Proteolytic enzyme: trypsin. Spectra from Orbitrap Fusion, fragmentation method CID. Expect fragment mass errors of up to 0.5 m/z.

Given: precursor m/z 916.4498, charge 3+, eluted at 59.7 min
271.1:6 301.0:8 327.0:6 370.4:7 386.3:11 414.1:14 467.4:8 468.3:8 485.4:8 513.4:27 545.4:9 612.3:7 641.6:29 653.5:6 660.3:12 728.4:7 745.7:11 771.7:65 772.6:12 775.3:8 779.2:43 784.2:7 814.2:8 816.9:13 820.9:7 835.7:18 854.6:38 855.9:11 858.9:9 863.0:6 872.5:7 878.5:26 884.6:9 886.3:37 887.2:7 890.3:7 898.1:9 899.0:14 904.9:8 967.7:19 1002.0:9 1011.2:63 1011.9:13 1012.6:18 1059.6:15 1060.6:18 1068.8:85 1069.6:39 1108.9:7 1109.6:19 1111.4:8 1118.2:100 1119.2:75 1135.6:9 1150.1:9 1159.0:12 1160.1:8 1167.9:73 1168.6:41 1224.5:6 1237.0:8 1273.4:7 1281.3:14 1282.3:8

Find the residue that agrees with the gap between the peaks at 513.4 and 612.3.
Gap 98.9: valine (V), residue mass 99.1.

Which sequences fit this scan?
DAGGLVVDSYTKPYPYMDDDIRTR [99%]

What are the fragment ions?
301.0: b_4
414.1: b_5
513.4: b_6
545.4: y_4
612.3: b_7
660.3: y_5
745.7: y_18³⁺
771.7: y_12²⁺
775.3: y_6
814.2: b_9
835.7: y_13²⁺ or y_21³⁺
854.6: y_22³⁺
886.3: y_14²⁺
890.3: y_7
967.7: y_15²⁺
1002.0: y_16-H2O²⁺
1011.2: y_16²⁺
1059.6: y_17-H2O²⁺
1068.8: y_17²⁺
1108.9: y_18-H2O²⁺
1118.2: y_18²⁺
1167.9: y_19²⁺
1224.5: y_20²⁺
1237.0: b_22²⁺
1281.3: y_22²⁺ or y_10

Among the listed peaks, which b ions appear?
b4, b5, b6, b7, b9 and b22.

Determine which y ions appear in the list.
y4, y5, y6, y7, y12, y14, y15, y16, y17, y18, y19, y20 and y22.

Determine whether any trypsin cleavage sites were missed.
Missed after R22; count 1.